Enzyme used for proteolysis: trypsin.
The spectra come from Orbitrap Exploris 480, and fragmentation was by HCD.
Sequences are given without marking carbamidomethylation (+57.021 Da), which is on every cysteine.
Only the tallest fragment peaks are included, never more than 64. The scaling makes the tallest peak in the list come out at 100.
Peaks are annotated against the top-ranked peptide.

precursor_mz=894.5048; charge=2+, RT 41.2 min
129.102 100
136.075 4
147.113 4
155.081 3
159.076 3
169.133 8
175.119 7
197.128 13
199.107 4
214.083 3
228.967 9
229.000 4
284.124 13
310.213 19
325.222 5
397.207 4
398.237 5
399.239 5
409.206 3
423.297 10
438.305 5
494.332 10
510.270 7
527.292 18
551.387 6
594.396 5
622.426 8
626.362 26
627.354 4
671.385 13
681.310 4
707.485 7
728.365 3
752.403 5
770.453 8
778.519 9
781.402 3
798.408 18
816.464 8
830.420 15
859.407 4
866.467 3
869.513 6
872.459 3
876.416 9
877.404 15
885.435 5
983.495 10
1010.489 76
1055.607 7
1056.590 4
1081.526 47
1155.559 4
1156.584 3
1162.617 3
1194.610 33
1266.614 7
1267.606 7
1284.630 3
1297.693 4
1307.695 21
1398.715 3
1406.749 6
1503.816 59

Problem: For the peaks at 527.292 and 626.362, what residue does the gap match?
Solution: It works out to 99.070, which fits valine (V) (residue mass 99.068).

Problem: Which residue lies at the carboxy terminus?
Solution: That is arginine (R).

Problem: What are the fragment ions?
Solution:
y1 +R	175.119
y5	527.292
y6 +V	626.362
y8 +GD	798.408
y10 +PD	1010.489
y11 +A	1081.526
y12 +L	1194.610
y13 +L	1307.695
y15 +PV	1503.816
y16^2 +K	816.464
b6	594.396
b7 +L	707.485
b8 +A	778.519
y5-NH3	510.270
a2	129.102
int PG	155.081
int GT	159.076
int PV-CO	169.133
int PV	197.128
int APD	284.124
int PVL	310.213
int VKP	325.222
int LAPD	397.207
int DVPP	409.206
int PVLL	423.297
int KPVL	438.305
int PVLLA	494.332

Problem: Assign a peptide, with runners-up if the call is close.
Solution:
- GVKPVLLAPDGDVPPGTR - 0.99

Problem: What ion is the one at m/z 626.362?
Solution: m/z 626.362 is identified as y6, representing the last 6 residues (VPPGTR), charge 1+.

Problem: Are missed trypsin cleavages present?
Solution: The peptide contains none.

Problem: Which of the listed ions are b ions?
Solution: b6, b7 and b8.

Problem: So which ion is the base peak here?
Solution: Ion: a2. m/z: 129.102. Corresponds to the first 2 residues (GV), charge 1+, minus CO.